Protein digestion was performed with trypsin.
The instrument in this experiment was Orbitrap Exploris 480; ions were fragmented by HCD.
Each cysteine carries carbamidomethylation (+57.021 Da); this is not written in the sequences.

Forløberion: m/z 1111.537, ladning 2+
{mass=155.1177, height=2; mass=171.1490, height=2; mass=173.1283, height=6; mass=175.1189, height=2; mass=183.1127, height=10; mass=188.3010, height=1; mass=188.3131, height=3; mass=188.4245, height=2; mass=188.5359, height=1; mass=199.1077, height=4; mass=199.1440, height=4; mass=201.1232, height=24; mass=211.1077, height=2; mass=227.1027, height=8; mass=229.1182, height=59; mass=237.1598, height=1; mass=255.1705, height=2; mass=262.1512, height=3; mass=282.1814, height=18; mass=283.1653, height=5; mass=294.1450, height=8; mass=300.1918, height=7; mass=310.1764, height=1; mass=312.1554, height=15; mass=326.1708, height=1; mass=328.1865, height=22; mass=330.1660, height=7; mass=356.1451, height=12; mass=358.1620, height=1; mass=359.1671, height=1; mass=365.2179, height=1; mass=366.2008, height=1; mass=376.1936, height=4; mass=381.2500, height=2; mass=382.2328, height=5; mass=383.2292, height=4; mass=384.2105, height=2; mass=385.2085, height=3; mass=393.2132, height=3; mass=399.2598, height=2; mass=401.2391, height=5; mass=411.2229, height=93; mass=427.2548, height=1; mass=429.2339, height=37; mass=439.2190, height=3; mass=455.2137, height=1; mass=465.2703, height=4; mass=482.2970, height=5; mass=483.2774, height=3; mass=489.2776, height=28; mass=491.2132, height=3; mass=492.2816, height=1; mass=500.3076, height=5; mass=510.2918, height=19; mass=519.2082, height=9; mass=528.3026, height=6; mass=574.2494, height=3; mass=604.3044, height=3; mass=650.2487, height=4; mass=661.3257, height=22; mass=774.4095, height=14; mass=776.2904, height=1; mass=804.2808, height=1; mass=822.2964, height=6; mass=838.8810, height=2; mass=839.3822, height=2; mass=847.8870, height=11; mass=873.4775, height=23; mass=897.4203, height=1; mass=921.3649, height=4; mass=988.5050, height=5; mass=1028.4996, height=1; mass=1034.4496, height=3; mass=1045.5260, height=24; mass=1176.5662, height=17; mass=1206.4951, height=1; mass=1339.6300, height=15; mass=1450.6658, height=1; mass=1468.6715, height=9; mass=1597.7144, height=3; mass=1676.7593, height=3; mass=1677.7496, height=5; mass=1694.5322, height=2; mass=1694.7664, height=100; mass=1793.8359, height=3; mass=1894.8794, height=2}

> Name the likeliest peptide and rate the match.
VEVTVPEEYMGDVIGDLNSR (99%)

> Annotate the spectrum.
{"175.1189": "y1", "199.1077": "internal PE-CO", "201.1232": "a2", "211.1077": "b2-H2O", "227.1027": "internal PE", "229.1182": "b2", "262.1512": "y2", "300.1918": "a3", "310.1764": "b3-H2O", "312.1554": "internal EVT-H2O", "326.1708": "internal VPE", "328.1865": "b3", "330.1660": "internal EVT", "356.1451": "internal PEE", "359.1671": "y3-NH3", "376.1936": "y3", "385.2085": "internal GDVI", "401.2391": "a4", "411.2229": "b4-H2O", "429.2339": "b4", "455.2137": "internal VPEE", "489.2776": "y4", "500.3076": "a5", "510.2918": "b5-H2O", "519.2082": "internal PEEY", "528.3026": "b5", "604.3044": "y5", "650.2487": "internal PEEYM", "661.3257": "y6", "774.4095": "y7", "838.8810": "y15-H2O++", "839.3822": "y15-NH3++", "847.8870": "y15++", "873.4775": "y8", "897.4203": "y16++", "988.5050": "y9", "1028.4996": "b9-H2O", "1045.5260": "y10", "1176.5662": "y11", "1339.6300": "y12", "1450.6658": "y13-H2O", "1468.6715": "y13", "1597.7144": "y14", "1676.7593": "y15-H2O", "1677.7496": "y15-NH3", "1694.7664": "y15", "1793.8359": "y16", "1894.8794": "y17"}

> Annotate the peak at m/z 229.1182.
The peak at m/z 229.1182 comes from b2, that is, the first 2 residues (VE), charge 1+.

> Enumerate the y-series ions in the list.
y1, y2, y3, y4, y5, y6, y7, y8, y9, y10, y11, y12, y13, y14, y15, y16 and y17.

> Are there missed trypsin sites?
Zero missed sites.